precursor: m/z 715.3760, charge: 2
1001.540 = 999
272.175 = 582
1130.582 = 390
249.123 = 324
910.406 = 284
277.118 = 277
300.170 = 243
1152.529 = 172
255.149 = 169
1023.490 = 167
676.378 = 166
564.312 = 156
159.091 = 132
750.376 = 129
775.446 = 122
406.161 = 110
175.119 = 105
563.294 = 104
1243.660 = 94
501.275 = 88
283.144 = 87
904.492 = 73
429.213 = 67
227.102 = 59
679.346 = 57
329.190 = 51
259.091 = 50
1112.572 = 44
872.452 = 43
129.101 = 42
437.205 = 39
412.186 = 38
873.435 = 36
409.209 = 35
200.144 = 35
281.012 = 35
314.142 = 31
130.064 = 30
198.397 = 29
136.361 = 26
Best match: WLEPEVLFSGPR
Match confidence: high
Chemical formula: C68H100N16O18 | Bond coverage: 10 of 11 | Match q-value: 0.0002 | Protein match: Retinoid isomerohydrolase (RPE65, Q16518) | Residues: 402-413 | Species: Homo sapiens | Neutral mass: 1428.737 Da | Termini: one end was not made by the enzyme
Labelled peaks:
1001.540 = 999 [y9]
272.175 = 582 [y2]
1130.582 = 390 [y10]
249.123 = 324 [unassigned]
910.406 = 284 [unassigned]
277.118 = 277 [unassigned]
300.170 = 243 [b2]
1152.529 = 172 [unassigned]
255.149 = 169 [y2-NH3]
1023.490 = 167 [unassigned]
676.378 = 166 [y6]
564.312 = 156 [unassigned]
159.091 = 132 [imm(W)]
750.376 = 129 [unassigned]
775.446 = 122 [y7]
406.161 = 110 [unassigned]
175.119 = 105 [y1]
563.294 = 104 [y5]
1243.660 = 94 [y11]
501.275 = 88 [y9(2+)]
283.144 = 87 [unassigned]
904.492 = 73 [y8]
429.213 = 67 [b3]
227.102 = 59 [internal-EP]
679.346 = 57 [unassigned]
329.190 = 51 [y3]
259.091 = 50 [unassigned]
1112.572 = 44 [y10-H2O]
872.452 = 43 [unassigned]
129.101 = 42 [unassigned]
437.205 = 39 [unassigned]
412.186 = 38 [unassigned]
873.435 = 36 [unassigned]
409.209 = 35 [unassigned]
200.144 = 35 [unassigned]
281.012 = 35 [unassigned]
314.142 = 31 [unassigned]
130.064 = 30 [unassigned]
198.397 = 29 [unassigned]
136.361 = 26 [unassigned]

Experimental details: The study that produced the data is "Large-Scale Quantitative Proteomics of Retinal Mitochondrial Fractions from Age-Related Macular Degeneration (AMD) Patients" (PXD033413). The sample comes from Homo sapiens. Experimental condition: material: retinal pigment epithelium, organelle-enriched fraction; clinical group: no AMD (Minnesota Grading System stage 1). The digest was prepared with trypsin. The spectra were recorded on Orbitrap Fusion Lumos.